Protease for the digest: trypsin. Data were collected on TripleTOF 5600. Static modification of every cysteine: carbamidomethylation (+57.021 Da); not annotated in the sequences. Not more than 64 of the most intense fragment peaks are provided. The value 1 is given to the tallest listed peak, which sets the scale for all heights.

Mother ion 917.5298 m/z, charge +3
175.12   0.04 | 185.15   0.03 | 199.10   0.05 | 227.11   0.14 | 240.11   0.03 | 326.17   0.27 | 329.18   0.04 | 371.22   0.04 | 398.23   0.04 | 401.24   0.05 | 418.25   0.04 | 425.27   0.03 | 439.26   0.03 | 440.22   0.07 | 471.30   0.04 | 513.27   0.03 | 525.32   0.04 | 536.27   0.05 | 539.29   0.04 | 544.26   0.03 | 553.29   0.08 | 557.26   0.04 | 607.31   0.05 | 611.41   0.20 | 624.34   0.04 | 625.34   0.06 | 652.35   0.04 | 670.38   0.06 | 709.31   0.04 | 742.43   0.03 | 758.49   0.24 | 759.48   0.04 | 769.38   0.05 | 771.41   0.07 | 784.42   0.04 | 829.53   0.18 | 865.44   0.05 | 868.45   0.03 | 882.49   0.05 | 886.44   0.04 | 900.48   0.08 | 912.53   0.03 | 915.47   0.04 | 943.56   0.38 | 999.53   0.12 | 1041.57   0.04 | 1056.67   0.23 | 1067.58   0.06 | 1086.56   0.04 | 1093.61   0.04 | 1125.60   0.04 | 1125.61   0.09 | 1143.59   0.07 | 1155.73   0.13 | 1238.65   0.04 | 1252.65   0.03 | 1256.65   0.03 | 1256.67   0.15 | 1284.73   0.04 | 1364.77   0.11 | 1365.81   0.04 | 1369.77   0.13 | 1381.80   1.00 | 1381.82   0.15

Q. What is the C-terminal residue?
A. R, that is, arginine.

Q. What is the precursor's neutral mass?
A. It is 2749.568 Da, since (m/z − 1.00728) × 3 gives that value.

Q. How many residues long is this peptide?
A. It has 25 residues.

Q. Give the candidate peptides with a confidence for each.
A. VLEQSLTEVSGLIPEVLNAFPILLR
Match confidence: 99%

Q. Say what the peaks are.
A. 943.56 is y8, 326.17 is internal-PEV, 758.49 is y6, 1056.67 is y9, 829.53 is y7, 1256.67 is b12, 1381.82 is y12, 1155.73 is y10, 1369.77 is b13, 999.53 is b9, 1364.77 is y12-NH3, 900.48 is b8, 771.41 is b7, 1143.59 is b11, 670.38 is b6, 624.34 is internal-PEVLNA, 1086.56 is b10, 175.12 is y1, 539.29 is b5-H2O, 1125.60 is b11-H2O, 1238.65 is b12-H2O, 471.30 is internal-FPIL

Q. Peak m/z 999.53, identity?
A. m/z 999.53, ion b9, the first 9 residues (VLEQSLTEV), charge 1+.

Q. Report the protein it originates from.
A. Cytochrome P450 2D9 (Cyp2d9, P11714), residues 211 to 235.

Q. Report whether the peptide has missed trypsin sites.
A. None were missed.

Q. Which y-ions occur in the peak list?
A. y1, y6, y7, y8, y9, y10 and y12.